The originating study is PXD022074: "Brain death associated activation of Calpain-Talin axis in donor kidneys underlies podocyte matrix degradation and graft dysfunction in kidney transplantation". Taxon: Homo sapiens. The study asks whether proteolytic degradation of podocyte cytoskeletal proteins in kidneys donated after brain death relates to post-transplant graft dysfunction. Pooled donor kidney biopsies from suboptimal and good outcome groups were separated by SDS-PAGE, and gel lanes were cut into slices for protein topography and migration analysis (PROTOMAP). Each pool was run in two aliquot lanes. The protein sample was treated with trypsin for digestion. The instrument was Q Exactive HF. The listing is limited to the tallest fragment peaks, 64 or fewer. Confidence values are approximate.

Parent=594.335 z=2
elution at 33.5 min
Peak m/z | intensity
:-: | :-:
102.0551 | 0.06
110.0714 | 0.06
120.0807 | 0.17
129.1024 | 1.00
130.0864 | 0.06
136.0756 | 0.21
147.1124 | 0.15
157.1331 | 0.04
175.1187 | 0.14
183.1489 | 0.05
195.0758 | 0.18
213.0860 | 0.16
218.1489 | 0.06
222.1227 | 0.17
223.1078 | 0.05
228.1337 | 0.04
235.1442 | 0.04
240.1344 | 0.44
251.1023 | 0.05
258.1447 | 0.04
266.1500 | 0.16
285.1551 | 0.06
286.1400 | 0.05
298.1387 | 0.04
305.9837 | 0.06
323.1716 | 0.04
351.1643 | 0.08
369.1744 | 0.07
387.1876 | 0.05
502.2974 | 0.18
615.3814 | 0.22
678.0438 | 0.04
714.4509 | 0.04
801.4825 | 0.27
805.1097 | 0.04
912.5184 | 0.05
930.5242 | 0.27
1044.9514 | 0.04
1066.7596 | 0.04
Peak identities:
ion	m/z
y(1) +K	147.1124
y(2) +A	218.1489
y(5) +GNL	502.2974
y(6) +L	615.3814
y(7) +V	714.4509
y(8) +S	801.4825
y(9) +E	930.5242
b(2) +EK	258.1447
b(3) +E	387.1876
y(1)-H2O	129.1024
y(1)-NH3	130.0864
y(9)-H2O	912.5184
b(2)-H2O	240.1344
b(3)-H2O	369.1744
a(1)	102.0551
int LGN	285.1551
Assignment: EKESVLGNLAK, 0.99
Modifications: none
Elemental formula: C51H90N14O18
Calculated mass: 1186.6558 Da
Matched intensity: 61%
Protein: Alanine aminotransferase 2 (GPT2, Q8TD30)
Location: 405-415
Species: Homo sapiens
Precursor neutral mass: 1186.655 Da
Residues whose order the peaks leave open: E1-K2, G7-L9